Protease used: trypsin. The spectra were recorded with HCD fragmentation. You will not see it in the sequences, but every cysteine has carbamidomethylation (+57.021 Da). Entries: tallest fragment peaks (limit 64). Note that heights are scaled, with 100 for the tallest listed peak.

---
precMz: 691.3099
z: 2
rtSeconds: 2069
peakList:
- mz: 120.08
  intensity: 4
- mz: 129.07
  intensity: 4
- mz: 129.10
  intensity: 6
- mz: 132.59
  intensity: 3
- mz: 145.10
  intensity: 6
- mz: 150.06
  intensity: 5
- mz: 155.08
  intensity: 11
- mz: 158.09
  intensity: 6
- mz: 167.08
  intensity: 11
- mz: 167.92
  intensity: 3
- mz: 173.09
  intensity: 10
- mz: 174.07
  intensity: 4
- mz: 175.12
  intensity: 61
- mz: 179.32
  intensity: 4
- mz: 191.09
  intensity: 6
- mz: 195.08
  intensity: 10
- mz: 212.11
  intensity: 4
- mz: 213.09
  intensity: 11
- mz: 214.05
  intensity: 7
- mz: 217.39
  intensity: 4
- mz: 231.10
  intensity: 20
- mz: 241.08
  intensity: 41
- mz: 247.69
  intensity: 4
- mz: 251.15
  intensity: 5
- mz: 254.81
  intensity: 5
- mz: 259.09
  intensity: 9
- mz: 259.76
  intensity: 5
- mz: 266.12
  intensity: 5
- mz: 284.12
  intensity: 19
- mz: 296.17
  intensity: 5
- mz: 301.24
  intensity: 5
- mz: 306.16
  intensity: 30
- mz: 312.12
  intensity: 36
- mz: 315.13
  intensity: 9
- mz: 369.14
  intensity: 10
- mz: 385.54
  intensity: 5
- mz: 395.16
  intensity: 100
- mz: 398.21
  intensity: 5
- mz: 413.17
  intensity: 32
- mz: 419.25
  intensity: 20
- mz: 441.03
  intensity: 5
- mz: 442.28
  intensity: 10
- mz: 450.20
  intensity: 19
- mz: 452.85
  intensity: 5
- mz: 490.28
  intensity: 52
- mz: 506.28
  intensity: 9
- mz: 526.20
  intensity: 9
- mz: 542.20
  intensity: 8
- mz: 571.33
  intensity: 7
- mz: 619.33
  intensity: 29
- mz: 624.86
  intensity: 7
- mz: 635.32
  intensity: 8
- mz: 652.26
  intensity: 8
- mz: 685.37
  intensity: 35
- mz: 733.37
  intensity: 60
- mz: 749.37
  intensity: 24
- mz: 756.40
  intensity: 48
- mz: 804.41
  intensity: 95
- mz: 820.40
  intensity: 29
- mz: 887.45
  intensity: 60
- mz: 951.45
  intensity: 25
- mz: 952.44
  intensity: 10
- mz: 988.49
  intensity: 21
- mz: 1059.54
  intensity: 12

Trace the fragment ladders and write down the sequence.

The precursor ion at m/z 691.3099 carries charge 2+, so its neutral mass is 1380.605 Da.

Beginning at water plus a proton (19.018), read the y ions from the C-terminus:
y1 175.12: +156.10 = R
y2 306.16: +131.04 = M
y3 419.25: +113.09 = L/I
y4 490.28: +71.03 = A
y5 619.33: +129.05 = E
y6 733.37: +114.04 = N
y7 804.41: +71.04 = A
y8 951.45: +147.04 = M(+15.99)
Remainder from the last y ion to MH+: 430.16 = a gap that this step does not resolve

These steps get as far as <gap 430.16>M(+15.99)ANEALMR, leaving the gaps open. Read L as L or I.

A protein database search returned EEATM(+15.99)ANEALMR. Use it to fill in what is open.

Gap 430.16 -> EEAT (430.170)
The whole peptide comes to 1380.601 Da, against 1380.605 measured.

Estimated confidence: near certain, 99%
Annotated peaks: internal-AT-CO 145.10, internal-AT-H2O 155.08, y1-NH3 158.09, internal-AT 173.09, y1 175.12, a2 231.10, b2-H2O 241.08, b2 259.09, y2 306.16, b3-H2O 312.12, internal-ANE 315.13, b4-H2O 413.17, y3 419.25, y4 490.28, y5 619.33, y6 733.37, y7 804.41, y8-CH4SO 887.45, y8 951.45, y9-CH4SO 988.49, y10-CH4SO 1059.54